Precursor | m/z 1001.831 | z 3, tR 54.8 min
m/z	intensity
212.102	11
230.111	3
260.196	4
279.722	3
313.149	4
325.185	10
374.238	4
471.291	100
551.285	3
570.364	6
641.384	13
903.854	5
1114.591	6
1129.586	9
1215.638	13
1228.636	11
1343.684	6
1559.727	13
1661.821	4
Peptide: VSAINRPNNYVDSETQTIDNMAVPNLK
Estimated confidence: probable
Alternatives: none in contention
Explained intensity: 91% | Bond coverage: 11 of 26 | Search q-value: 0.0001 | Source protein: Actin-regulating kinase PRK1 (PRK1, P40494) | Protein positions: 456-482 | Organism: Saccharomyces cerevisiae | Precursor neutral mass: 3002.471 Da | Residues whose order the peaks leave open: V1-R6, P7-Y10, S13-E14, T15-Q16, I18-A22, L26-K27
Ion assignments:
212.102	11	PN internal
230.111	3	TQ internal
260.196	4	y2
279.722	3	none
313.149	4	none
325.185	10	PNL internal
374.238	4	y3
471.291	100	y4
551.285	3	none
570.364	6	y5
641.384	13	b6
903.854	5	none
1114.591	6	y10
1129.586	9	b10
1215.638	13	y11
1228.636	11	b11
1343.684	6	b12
1559.727	13	b14
1661.821	4	none

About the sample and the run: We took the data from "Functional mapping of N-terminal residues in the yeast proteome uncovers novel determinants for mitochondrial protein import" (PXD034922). The sample was obtained from Saccharomyces cerevisiae. The sample: strain: BY4741; material: cells; genotype: NAT3-protein A tagged; treatment: bait Nat3p (NatB); extract: IgG affinity purification of translating ribosomes (sel-TRAP). Proteolytic enzyme: trypsin. The fragmentation method was HCD, and the measurements were made on Q Exactive.